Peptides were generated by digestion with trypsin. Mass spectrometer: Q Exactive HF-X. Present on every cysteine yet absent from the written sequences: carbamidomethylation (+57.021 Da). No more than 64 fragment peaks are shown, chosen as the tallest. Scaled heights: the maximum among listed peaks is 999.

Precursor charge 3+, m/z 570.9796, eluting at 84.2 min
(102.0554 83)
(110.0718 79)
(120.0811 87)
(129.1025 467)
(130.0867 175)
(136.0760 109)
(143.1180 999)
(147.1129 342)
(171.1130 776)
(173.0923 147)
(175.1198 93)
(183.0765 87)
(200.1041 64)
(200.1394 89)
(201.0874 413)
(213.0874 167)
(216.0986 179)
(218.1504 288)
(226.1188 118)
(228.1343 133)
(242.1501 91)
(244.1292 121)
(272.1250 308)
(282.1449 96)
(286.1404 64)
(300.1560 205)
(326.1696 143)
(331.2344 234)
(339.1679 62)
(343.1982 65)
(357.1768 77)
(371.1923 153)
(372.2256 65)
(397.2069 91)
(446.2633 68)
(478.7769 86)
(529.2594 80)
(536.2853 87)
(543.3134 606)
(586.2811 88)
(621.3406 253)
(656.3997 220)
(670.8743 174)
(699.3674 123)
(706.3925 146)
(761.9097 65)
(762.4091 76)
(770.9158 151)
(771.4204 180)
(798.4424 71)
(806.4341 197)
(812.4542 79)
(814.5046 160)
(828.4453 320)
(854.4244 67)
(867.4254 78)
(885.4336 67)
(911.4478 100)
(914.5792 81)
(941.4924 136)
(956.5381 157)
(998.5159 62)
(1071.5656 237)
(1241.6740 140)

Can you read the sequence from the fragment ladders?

The precursor at m/z 570.9796 with charge 3+ has a neutral mass of 1709.917 Da.

y series, read from the C-terminus, beginning at water plus a proton (19.018):
y1 147.1129: +128.0951 = K
y2 218.1504: +71.0375 = A
y3 331.2344: +113.0840 = L/I
y4 446.2633: +115.0289 = D
y5 543.3134: +97.0501 = P
y6 656.3997: +113.0863 = L/I
y7 771.4204: +115.0207 = D
y8 828.4453: +57.0249 = G
y9 956.5381: +128.0928 = K
y10 1071.5656: +115.0275 = D
y12 1241.6740: +170.1084 = perhaps A + V, or G + L/I (order unknown)
Last y ion to MH+: 469.25 = residues not identified by this step

b ladder (N-terminus first), start = proton (1.007):
b2 171.1130: +170.1057 = perhaps A + V, or G + L/I (order unknown)
b3 300.1560: +129.0430 = E
b4 371.1923: +71.0363 = A

Across the two ladders, b 371.1923 to the complement of y 1241.6740: 99.07 = V

Together the steps give <170.1057>EAV<170.1084>DKGDLPDLAK, with each open stretch written as its mass. L is written for L/I.

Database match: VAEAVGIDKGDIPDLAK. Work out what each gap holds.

VA accounts for the 170.1057 gap (calc. 170.106).
GI accounts for the 170.1084 gap (calc. 170.106).
Peptide mass: 1709.920 Da (calculated).

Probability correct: 0.99
Assigned peaks: 102.0554: immonium E, 129.1025: y1-H2O, 130.0867: y1-NH3, 143.1180: a2, 147.1129: y1, 171.1130: b2, 173.0923: int AE-CO, 183.0765: int AE-H2O, 200.1394: y2-H2O, 201.0874: int AE, 213.0874: int PD, 218.1504: y2, 228.1343: int AVG, 244.1292: int DK, 272.1250: int AEA, 282.1449: b3-H2O, 286.1404: int GID, 300.1560: b3, 326.1696: int DIP, 331.2344: y3, 343.1982: a4, 357.1768: int EAVG, 371.1923: b4, 397.2069: int PDLA, 446.2633: y4, 478.7769: y9++, 536.2853: y10++, 543.3134: y5, 621.3406: y12++, 656.3997: y6, 670.8743: y13++, 706.3925: y14++, 761.9097: y15-H2O++, 762.4091: y15-NH3++, 770.9158: y15++, 771.4204: y7, 806.4341: y16++, 828.4453: y8, 956.5381: y9, 1071.5656: y10, 1241.6740: y12